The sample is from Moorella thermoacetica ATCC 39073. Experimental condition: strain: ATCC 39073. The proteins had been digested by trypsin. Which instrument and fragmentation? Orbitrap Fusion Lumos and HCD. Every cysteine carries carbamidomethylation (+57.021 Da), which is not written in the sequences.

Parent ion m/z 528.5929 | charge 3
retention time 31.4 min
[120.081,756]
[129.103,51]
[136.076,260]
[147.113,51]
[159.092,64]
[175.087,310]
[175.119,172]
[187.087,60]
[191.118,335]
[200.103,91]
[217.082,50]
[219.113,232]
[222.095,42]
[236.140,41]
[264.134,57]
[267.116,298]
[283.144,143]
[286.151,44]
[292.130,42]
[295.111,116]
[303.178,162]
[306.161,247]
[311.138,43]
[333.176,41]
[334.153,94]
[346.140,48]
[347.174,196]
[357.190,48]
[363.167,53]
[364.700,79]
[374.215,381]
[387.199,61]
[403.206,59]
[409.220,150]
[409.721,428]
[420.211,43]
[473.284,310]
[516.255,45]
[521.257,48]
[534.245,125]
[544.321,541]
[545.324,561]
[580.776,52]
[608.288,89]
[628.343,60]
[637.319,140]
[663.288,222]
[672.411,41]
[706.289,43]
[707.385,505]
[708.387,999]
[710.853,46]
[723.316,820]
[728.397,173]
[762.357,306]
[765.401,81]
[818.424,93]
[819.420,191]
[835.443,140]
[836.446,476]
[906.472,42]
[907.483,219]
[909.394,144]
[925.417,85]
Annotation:
| m/z | ion |
|---|---|
| 175.119 | y1 |
| 387.199 | y3 |
| 628.343 | y5 |
| 765.401 | y6 |
| 516.255 | y8++ |
| 580.776 | y9++ |
| 637.319 | y10++ |
| 710.853 | y11++ |
| 311.138 | b2 |
| 306.161 | y5-NH3++ |
| 283.144 | a2 |
| 120.081 | F immonium |
| 136.076 | Y immonium |
Ranking:
#1 YFIEEHHLQPDR: 99%
Theoretical neutral mass: 1582.7528 Da; Error: +2.5 ppm; Explained intensity: 18%; Backbone bonds with an ion: 8 of 11; Neutral mass: 1582.757 Da
Likely interfering peptide: FAQYAVAGAR [z=2] - b2 219.113, y3 303.178, b3 347.174, y4 374.215, y5 473.284, y6 544.321, y7 707.385, y8 835.443